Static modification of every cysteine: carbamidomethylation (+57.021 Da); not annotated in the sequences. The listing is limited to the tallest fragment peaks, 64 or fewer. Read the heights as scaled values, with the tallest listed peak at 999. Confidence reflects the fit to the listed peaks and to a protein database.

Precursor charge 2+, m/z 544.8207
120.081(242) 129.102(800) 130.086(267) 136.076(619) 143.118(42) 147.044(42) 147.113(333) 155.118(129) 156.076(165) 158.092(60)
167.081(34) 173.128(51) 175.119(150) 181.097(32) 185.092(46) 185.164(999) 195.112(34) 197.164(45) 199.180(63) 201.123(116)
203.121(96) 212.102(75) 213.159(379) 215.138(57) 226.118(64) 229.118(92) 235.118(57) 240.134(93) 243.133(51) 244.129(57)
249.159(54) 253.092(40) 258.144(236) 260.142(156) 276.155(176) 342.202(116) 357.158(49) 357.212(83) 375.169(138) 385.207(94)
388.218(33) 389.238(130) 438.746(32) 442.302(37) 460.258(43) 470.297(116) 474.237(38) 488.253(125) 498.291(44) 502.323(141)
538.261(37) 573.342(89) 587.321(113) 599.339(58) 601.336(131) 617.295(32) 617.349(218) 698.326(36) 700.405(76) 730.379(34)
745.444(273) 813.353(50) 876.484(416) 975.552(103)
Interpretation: IVMKDLIEK
Conf.: 0.99
PTMs: none
Formula: C49H89N11O14S
Share of listed intensity explained: 67%
Backbone bonds with an ion: 8 of 8
Protein: Probable periplasmic serine endoprotease DegP-like (degP, Q1Q2D9)
Position in protein: 294-302
Measured neutral mass: 1087.627 Da
Peak assignments:
120.081(242) [?] 129.102(800) [y1-H2O] 130.086(267) [y1-NH3] 136.076(619) [?] 143.118(42) [?] 147.044(42) [?] 147.113(333) [y1] 155.118(129) [?] 156.076(165) [?] 158.092(60) [?]
167.081(34) [?] 173.128(51) [?] 175.119(150) [?] 181.097(32) [?] 185.092(46) [?] 185.164(999) [a2] 195.112(34) [?] 197.164(45) [?] 199.180(63) [?] 201.123(116) [int(DL-CO)]
203.121(96) [?] 212.102(75) [?] 213.159(379) [b2] 215.138(57) [int(IE-CO)] 226.118(64) [?] 229.118(92) [int(DL)] 235.118(57) [?] 240.134(93) [?] 243.133(51) [int(IE)] 244.129(57) [int(KD)]
249.159(54) [?] 253.092(40) [?] 258.144(236) [y2-H2O] 260.142(156) [int(MK)] 276.155(176) [y2] 342.202(116) [int(DLI)] 357.158(49) [?] 357.212(83) [int(KDL)] 375.169(138) [int(MKD)] 385.207(94) [?]
388.218(33) [?] 389.238(130) [y3] 438.746(32) [y7++] 442.302(37) [?] 460.258(43) [?] 470.297(116) [int(KDLI)] 474.237(38) [int(VMKD)] 488.253(125) [int(MKDL)] 498.291(44) [?] 502.323(141) [y4]
538.261(37) [?] 573.342(89) [?] 587.321(113) [b5] 599.339(58) [y5-H2O] 601.336(131) [?] 617.295(32) [?] 617.349(218) [y5] 698.326(36) [?] 700.405(76) [b6] 730.379(34) [?]
745.444(273) [y6] 813.353(50) [?] 876.484(416) [y7] 975.552(103) [y8]

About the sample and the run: Species in the dataset: Candidatus Kuenenia stuttgartensis and Candidatus Brocadia sapporoensis. Sample conditions: material: enrichment culture biomass. The proteins underwent trypsin digestion. Tandem mass spectra were obtained on Q Exactive by means of HCD fragmentation.